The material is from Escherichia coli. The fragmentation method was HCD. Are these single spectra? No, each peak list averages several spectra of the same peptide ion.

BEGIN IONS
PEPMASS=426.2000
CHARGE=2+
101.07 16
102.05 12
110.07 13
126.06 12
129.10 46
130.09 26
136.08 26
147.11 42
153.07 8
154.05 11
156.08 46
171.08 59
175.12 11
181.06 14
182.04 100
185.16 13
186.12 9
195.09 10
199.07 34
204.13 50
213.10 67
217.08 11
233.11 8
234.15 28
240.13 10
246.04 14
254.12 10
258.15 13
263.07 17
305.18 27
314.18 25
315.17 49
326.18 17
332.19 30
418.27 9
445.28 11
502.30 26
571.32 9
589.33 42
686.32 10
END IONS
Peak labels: 147.11 [y1] | 204.13 [y2] | 332.19 [y3] | 445.28 [y4] | 502.30 [y5] | 589.33 [y6] | 263.07 [b2] | 129.10 [y1-H2O] | 130.09 [y1-NH3] | 186.12 [y2-H2O] | 314.18 [y3-H2O] | 315.17 [y3-NH3] | 571.32 [y6-H2O] | 199.07 [b2-CH4SO] | 240.13 [int. SGL-H2O] | 258.15 [int. SGL] | 101.07 [imm Q]
Interpretation: DM[Oxidation]SGLQGK
Reliability: secure, 99%
Mods: oxidation on M2; Chemical formula: C33H58N10O14S; Matched intensity: 46%; Cleavages seen: 6 of 7; Species: Escherichia coli; Order not fixed by the main ion series: D1-M2